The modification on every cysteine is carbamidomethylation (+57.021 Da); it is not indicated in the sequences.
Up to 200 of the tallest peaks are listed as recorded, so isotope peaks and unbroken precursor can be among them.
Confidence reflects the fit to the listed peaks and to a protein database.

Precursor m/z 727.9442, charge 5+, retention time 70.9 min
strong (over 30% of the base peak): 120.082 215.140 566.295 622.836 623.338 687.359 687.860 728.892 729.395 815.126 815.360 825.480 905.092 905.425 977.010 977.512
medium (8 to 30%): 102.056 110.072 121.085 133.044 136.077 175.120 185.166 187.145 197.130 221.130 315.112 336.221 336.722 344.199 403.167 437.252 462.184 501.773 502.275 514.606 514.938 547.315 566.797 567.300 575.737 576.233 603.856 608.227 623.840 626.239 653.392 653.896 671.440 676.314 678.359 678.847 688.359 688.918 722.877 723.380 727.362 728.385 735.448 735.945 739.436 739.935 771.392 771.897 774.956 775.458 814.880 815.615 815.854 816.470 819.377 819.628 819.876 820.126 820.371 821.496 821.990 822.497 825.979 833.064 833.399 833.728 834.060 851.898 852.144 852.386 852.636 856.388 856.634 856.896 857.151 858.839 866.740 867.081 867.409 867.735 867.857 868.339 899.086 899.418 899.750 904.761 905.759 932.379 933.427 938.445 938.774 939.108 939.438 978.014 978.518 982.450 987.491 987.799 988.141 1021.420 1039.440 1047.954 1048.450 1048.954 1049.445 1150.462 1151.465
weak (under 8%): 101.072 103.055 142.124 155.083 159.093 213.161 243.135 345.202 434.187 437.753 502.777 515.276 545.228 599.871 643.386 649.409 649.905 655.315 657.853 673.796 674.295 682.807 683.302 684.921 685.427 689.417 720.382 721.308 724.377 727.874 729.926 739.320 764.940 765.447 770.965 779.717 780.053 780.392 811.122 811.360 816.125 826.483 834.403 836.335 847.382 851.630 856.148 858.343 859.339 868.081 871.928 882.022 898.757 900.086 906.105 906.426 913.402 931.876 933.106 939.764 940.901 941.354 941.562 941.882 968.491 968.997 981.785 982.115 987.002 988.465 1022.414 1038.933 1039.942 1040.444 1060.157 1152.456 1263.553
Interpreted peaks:
  175.12 y1
  671.44 y6
  336.22 y6²⁺
  437.25 y8²⁺
  501.77 y9²⁺
  566.30 y10²⁺
  622.84 y11²⁺
  687.36 y12²⁺
  722.88 y13²⁺
  514.61 y14³⁺
  977.01 y18²⁺
  779.72 y21³⁺
  833.06 y22³⁺
  866.74 y23³⁺
  904.76 y24³⁺
  938.45 y25³⁺
  215.14 b2
  676.31 b6
  1047.95 b18²⁺
  678.36 y12-H2O²⁺
  678.85 y12-NH3²⁺
  968.49 y18-NH3²⁺
  197.13 b2-H2O
  344.20 b3-H2O
  1039.44 b18-NH3²⁺
  187.15 a2
  155.08 internal PG
  243.14 internal EL
  315.11 internal PGC
  462.18 internal FPGC
  102.06 immonium E
  110.07 immonium H
  120.08 immonium F
  133.04 immonium C(cam)
  121.09 immonium F M+1
  336.72 y6²⁺ M+1
  345.20 b3-H2O M+1
  437.75 y8²⁺ M+1
  502.28 y9²⁺ M+1
  502.78 y9²⁺ M+2
  514.94 y14³⁺ M+1
  515.28 y14³⁺ M+2
  566.80 y10²⁺ M+1
  567.30 y10²⁺ M+2
  623.34 y11²⁺ M+1
  623.84 y11²⁺ M+2
  687.86 y12²⁺ M+1
  688.36 y12²⁺ M+2
  723.38 y13²⁺ M+1
  780.05 y21³⁺ M+1
  780.39 y21³⁺ M+2
  833.40 y22³⁺ M+1
  833.73 y22³⁺ M+2
  834.06 y22³⁺ M+3
  867.08 y23³⁺ M+1
  867.41 y23³⁺ M+2
  905.09 y24³⁺ M+1
  905.43 y24³⁺ M+2
  905.76 y24³⁺ M+3
  938.77 y25³⁺ M+1
  939.11 y25³⁺ M+2
  939.44 y25³⁺ M+3
  969.00 y18-NH3²⁺ M+1
  977.51 y18²⁺ M+1
  978.01 y18²⁺ M+2
  978.52 y18²⁺ M+3
  1039.94 b18-NH3²⁺ M+1
  1040.44 b18-NH3²⁺ M+2
  1048.45 b18²⁺ M+1
  1048.95 b18²⁺ M+2
Suggested sequence: ITFPGCFTNTCCSHPLSNPAELEESDALGVRR
Posterior probability: 99%
Other possibilities: none close
Chemical formula: C153H239N45O52S3; Calculated monoisotopic mass: 3634.6603 Da; Mass error: +6.7 ppm; Cleavages seen: 17 of 31; From protein: Isopentenyl-diphosphate Delta-isomerase 1 (IDI1, Q13907); Observed mass: 3634.685 Da

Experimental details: The sample comes from Homo sapiens. Recorded for this sample: extract: whole proteome; method: triplex SILAC (light/medium/heavy), basic reversed-phase fractionation, Q Exactive; silac mix: light DMSO, medium lenalidomide 1 uM, heavy lenalidomide 10 uM; fraction: 15. Proteolysis: trypsin. The method of fragmentation was HCD.